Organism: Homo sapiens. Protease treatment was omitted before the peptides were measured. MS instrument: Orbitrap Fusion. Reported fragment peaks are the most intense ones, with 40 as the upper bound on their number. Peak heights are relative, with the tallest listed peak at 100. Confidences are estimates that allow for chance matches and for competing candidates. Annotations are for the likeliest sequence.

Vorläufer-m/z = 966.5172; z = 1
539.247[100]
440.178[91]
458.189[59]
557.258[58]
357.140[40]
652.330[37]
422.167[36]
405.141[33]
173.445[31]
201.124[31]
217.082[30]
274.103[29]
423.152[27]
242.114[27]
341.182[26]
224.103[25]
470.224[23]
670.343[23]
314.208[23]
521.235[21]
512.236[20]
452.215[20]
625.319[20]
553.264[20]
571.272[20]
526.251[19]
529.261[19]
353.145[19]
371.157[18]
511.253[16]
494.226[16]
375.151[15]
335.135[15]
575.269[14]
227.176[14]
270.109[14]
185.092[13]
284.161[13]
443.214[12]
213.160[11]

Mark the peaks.
458.189 (b5-H2O), 557.258 (b6-H2O), 357.140 (b4-H2O), 217.082 (b2), 274.103 (b3), 670.343 (b7-H2O), 314.208 (internal TVL), 375.151 (b4), 575.269 (b6)

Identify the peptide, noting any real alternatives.
SEGTTVLLF [99%]

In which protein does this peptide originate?
Lysosome-associated membrane glycoprotein 1 (LAMP1, P11279), residues 280 to 288.